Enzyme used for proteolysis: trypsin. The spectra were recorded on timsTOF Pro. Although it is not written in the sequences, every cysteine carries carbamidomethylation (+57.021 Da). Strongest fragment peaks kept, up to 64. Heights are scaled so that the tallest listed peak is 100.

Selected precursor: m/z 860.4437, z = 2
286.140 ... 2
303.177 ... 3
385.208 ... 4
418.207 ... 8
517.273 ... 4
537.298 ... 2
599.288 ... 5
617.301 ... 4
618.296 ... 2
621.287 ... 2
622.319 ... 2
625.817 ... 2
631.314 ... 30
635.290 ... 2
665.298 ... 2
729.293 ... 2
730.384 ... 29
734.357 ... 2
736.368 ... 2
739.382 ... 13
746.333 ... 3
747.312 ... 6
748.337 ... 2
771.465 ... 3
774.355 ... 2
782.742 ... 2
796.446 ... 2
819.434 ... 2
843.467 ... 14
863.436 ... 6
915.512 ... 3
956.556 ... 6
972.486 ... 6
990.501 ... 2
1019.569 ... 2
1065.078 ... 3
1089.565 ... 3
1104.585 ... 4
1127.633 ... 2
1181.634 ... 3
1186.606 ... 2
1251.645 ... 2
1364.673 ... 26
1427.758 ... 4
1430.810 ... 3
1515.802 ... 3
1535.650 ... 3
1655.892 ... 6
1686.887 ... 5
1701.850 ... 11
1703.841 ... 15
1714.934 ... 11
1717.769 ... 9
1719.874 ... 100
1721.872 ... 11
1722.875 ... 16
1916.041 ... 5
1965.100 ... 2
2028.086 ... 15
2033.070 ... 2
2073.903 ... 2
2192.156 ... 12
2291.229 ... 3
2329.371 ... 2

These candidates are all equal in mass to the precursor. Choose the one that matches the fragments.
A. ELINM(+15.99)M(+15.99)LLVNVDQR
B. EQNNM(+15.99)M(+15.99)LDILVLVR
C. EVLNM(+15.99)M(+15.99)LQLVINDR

Answer: A
Matched b and y ions stand at 13 for A, 0 for B and 1 for C.

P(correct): 0.99
Peaks accounted for:
* 303.177 = y(2)
* 418.207 = y(3)
* 517.273 = y(4)
* 599.288 = b(5)-H2O
* 617.301 = b(5)
* 625.817 = y(10)^2+
* 631.314 = y(5)
* 730.384 = y(6)
* 739.382 = y(12)^2+
* 746.333 = b(6)-H2O
* 747.312 = b(6)-NH3
* 843.467 = y(7)
* 956.556 = y(8)
* 972.486 = b(8)-H2O
* 990.501 = b(8)
* 1089.565 = b(9)
* 1186.606 = b(10)-NH3
* 1364.673 = y(11)
* 1719.874 = precursor